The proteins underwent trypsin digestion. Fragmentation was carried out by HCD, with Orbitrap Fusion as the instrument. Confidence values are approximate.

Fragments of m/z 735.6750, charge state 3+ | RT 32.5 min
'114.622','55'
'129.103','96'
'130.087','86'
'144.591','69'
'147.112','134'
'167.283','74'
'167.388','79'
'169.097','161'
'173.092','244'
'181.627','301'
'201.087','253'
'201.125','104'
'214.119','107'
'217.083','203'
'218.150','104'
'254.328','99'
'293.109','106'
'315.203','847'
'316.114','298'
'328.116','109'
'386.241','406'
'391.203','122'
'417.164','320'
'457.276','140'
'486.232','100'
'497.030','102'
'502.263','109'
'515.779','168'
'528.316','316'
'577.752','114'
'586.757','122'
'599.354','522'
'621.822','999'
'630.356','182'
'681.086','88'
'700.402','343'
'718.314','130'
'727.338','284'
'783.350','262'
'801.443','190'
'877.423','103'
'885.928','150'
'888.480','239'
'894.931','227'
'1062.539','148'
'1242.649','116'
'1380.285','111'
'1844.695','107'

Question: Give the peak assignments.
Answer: 147.11 y1, 218.15 y2, 315.20 y3, 386.24 y4, 457.28 y5, 528.32 y6, 599.35 y7, 700.40 y8, 801.44 y9, 888.48 y10, 1062.54 y12, 894.93 y20^2+, 201.09 b2, 316.11 b3, 417.16 b4, 783.35 b8, 129.10 y1-H2O, 130.09 y1-NH3, 201.13 y2-NH3, 885.93 y20-H2O^2+, 173.09 a2, 169.10 int(PA), 214.12 int(AAA), 217.08 int(DT)

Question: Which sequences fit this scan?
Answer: AEDTPPATASSDSSSTTAAAAPAK (confidence 99%)

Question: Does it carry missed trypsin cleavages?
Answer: No site was missed.

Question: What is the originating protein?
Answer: Photosystem I reaction center subunit IV B, chloroplastic (PSAE2, Q9S714), residues 48 to 71 (not unique: other genes encoding it, 2).

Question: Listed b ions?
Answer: b2, b3, b4 and b8.

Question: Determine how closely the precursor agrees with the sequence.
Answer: Theoretical m/z = 735.6766, thus error = -2.2 ppm.